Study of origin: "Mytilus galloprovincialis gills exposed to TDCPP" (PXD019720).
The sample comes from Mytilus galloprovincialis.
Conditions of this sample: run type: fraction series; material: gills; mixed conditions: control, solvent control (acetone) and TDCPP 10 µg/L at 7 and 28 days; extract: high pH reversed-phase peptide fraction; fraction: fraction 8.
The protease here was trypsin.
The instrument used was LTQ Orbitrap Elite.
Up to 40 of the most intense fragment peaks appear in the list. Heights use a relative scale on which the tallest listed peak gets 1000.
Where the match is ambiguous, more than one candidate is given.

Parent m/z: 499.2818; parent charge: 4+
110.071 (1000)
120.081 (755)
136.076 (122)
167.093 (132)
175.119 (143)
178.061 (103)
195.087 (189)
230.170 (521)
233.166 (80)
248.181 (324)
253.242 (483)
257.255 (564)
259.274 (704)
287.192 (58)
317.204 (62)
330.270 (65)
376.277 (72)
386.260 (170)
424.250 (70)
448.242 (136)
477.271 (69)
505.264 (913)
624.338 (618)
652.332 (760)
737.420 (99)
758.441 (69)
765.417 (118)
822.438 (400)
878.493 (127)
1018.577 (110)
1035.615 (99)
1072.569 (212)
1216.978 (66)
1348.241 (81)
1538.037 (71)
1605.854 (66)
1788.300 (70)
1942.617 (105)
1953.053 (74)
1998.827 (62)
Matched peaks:
175.119,y1 +R
1035.615,y6
317.204,b1 +(tmt)-S
448.242,b2 +M
505.264,b3 +G
652.332,b4 +F
765.417,b5 +I
822.438,b6 +G
758.441,y4-NH3
477.271,a3
624.338,a4
737.420,a5
167.093,internal GH-CO
195.087,internal GH
110.071,imm(H)
120.081,imm(F)
230.170,tag ion
Likeliest peptide: (tmt)-SMGFIGHFLDQK(tmt)R
Match confidence: 99%
Chemical formula: C85[13C]8H146N22[15N]2O22S
Theoretical neutral mass: 1993.0973 Da
Mass error: +0.4 ppm
Explained intensity: 61%
Cleavages seen: 8 of 12
Organism: Mytilus galloprovincialis
Residues the ladder does not order: F8-K12